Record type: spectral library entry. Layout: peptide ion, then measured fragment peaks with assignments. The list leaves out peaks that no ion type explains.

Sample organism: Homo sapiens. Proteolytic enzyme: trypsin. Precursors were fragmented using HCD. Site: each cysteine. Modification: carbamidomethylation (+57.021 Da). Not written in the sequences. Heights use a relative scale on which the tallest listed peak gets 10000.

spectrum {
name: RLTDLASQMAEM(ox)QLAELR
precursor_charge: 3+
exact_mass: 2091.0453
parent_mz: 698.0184
# Ion m/z|Relative intensity|ion
173.092|627|internal AE-CO
175.119|4246|y(1)
201.087|1421|internal AE
215.138|971|internal LT
216.097|1680|internal SQ
243.132|887|internal EL
276.101|1097|internal M(ox)Q
288.202|5342|y(2)
335.696|1324|b(6)²⁺
370.208|977|b(7)-H2O²⁺
379.216|803|b(7)²⁺
417.245|3264|y(3)
434.237|838|b(8)-H2O²⁺
438.733|628|y(7)²⁺
486.266|4131|b(4)
488.282|6050|y(4)
508.763|977|b(9)²⁺
599.351|5537|b(5)
601.366|4263|y(5)
670.387|5635|b(6)
712.400|1301|y(6)-NH3
729.425|4246|y(6)
739.409|1979|b(7)-H2O
757.419|2732|b(7)
812.463|2717|y(7)-CH4SO
857.487|1853|a(8)
867.469|802|b(8)-H2O
876.461|2798|y(7)
885.477|10000|b(8)
941.502|3562|y(8)-CH4SO
988.520|1914|a(9)
1005.502|2827|y(8)
1012.538|3225|y(9)-CH4SO
1016.517|3044|b(9)
1076.536|2566|y(9)
1087.556|2452|b(10)
1143.582|1211|y(10)-CH4SO
1207.570|1044|y(10)
1216.594|2012|b(11)
}
Estimated confidence: confident

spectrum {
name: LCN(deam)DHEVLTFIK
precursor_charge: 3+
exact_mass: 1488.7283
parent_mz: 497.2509
# Ion m/z|Relative intensity|ion
102.055|1329|immonium E
110.071|2477|immonium H
120.081|10000|immonium F
129.102|4875|y(1)-H2O
130.086|3435|y(1)-NH3
133.043|836|immonium C(cam)
147.113|6465|y(1)
187.144|1074|internal LT-CO
215.138|1066|internal LT
260.197|2576|y(2)
274.121|1071|b(2)
368.121|693|internal N(deam)DH
391.093|657|internal CN(deam)D
407.267|1198|y(3)
493.789|1241|y(8)²⁺
508.314|962|y(4)
551.298|2032|y(9)²⁺
608.814|3535|y(10)²⁺
621.398|1302|y(5)
679.824|1237|y(11)-H2O²⁺
680.319|3010|y(11)-NH3²⁺
688.829|5024|y(11)²⁺
720.466|1691|y(6)
849.505|1278|y(7)
869.337|1108|b(7)
}
Estimated confidence: confident

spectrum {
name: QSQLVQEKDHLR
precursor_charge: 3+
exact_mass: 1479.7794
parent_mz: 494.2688
# Ion m/z|Relative intensity|ion
101.071|4578|a(1)
102.055|3301|immonium E
110.071|10000|immonium H
112.087|1400|immonium R-NH3
158.092|1371|y(1)-NH3
175.119|8180|y(1)
199.071|1678|b(2)-NH3
216.098|1349|b(2)
327.128|2792|b(3)-NH3
425.262|2915|y(3)
454.240|3069|y(7)-H2O²⁺
454.735|3285|y(7)-NH3²⁺
463.246|1410|y(7)²⁺
488.262|2723|p-H2O³⁺
488.595|4407|p-NH3³⁺
512.780|4057|y(8)²⁺
540.283|2028|y(4)
668.378|1504|y(5)
}
Estimated confidence: confident

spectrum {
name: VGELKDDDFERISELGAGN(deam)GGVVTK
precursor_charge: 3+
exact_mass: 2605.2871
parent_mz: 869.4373
# Ion m/z|Relative intensity|ion
129.102|9448|a(2)
130.087|2426|y(1)-NH3
147.113|4116|y(1)
157.097|3389|b(2)
187.072|1156|internal GE
214.119|1499|internal GGV
215.140|1168|y(4)-NH3²⁺
230.150|2299|y(2)-H2O
248.160|10000|y(2)
258.145|1512|a(3)
286.140|9121|b(3)
300.156|1605|internal GEL
347.228|5908|y(3)
371.230|1766|internal ELK
560.340|4897|y(6)
652.814|1383|b(11)²⁺
675.370|1162|y(7)
732.389|1802|y(8)
817.388|2715|b(14)²⁺
836.419|1417|y(24)³⁺
860.454|1754|y(10)
872.405|1322|b(8)
873.936|1427|b(15)²⁺
902.450|1327|b(16)²⁺
925.471|1953|y(18)²⁺
937.960|3284|b(17)²⁺
966.473|1276|b(18)²⁺
973.987|1079|y(19)-H2O²⁺
982.989|1792|y(19)²⁺
1023.990|3486|b(19)²⁺
1031.491|1550|y(20)-H2O²⁺
1040.494|6851|y(20)²⁺
1072.009|1472|b(21)-H2O²⁺
1081.001|3757|b(21)²⁺
1104.544|5063|y(21)²⁺
1130.543|2678|b(22)²⁺
}
Estimated confidence: confident